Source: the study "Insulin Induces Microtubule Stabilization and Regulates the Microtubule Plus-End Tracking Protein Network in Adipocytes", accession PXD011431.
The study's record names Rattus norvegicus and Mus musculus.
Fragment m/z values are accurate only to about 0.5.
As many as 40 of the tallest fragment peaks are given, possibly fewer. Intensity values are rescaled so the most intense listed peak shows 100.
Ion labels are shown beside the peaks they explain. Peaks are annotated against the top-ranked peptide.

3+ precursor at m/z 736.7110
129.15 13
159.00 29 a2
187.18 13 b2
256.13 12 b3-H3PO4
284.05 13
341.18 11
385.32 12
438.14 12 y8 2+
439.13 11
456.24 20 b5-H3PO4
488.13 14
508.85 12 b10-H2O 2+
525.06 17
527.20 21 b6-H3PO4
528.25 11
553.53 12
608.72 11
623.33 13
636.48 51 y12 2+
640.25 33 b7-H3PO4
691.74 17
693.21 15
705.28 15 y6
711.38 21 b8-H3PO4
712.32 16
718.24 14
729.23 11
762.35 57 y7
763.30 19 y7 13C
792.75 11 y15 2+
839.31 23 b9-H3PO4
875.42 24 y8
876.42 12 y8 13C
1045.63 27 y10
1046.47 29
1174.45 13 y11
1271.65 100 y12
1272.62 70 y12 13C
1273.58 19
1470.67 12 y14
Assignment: SVS[+79.9663]EAALAQPEGLLGTDTLKK
Confidence in the match: probable, 90%
Other contenders: S[+79.9663]VSEAALAQPEGLLGTDTLKK [outside chance, 10%]
Error: +1.1 ppm | Bond coverage: 9 of 20 | Order taken from the database: S1-V2, S3-A6, A8-Q9, G12-L13, T16-K21